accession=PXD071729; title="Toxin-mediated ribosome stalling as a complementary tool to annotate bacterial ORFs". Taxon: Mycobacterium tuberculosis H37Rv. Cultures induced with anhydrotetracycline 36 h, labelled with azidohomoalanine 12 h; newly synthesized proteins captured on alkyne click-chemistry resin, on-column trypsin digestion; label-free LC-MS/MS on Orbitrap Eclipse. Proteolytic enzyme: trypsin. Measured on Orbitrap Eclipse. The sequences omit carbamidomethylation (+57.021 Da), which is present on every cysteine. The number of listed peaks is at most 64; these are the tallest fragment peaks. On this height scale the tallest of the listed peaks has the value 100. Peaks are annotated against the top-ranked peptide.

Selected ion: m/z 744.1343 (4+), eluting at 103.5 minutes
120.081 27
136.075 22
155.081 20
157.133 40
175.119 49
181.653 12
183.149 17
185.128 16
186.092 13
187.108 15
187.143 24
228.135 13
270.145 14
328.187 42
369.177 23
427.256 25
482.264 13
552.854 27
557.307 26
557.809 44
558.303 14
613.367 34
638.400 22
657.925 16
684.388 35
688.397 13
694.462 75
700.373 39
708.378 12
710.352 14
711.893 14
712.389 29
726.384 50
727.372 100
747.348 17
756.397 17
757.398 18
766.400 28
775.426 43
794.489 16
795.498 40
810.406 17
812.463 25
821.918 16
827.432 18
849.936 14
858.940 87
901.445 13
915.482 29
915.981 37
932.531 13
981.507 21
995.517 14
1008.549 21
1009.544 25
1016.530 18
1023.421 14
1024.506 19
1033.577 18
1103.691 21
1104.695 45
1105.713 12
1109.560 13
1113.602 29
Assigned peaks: 175.12 y1 | 694.46 y6 | 766.40 y13^2+ | 858.94 y15^2+ | 915.48 y16^2+ | 1109.56 y20^2+ | 185.13 b2 | 756.40 b8 | 827.43 b9 | 757.40 y13-18^2+ | 821.92 y14-17^2+ | 849.94 y15-18^2+ | 810.41 b9-17 | 995.52 b11-18 | 157.13 a2 | 136.08 Y immonium | 915.98 y16^2+ M+1
Leading candidate: ALADANTVAVSMIGQGYYDTHTPPVLLR
Confidence: 90%
Modified residues: none; Molecular formula: C132H209N35O41S; Calculated monoisotopic mass: 2972.5066 Da; Precursor mass error: +0.5 ppm; Matched intensity: 31%; Bond coverage: 8 of 27; From protein: Probable glycine dehydrogenase (decarboxylating) (gcvP, P9WN53); Residues: 74-101; Organism: Mycobacterium tuberculosis; Precursor neutral mass: 2972.508 Da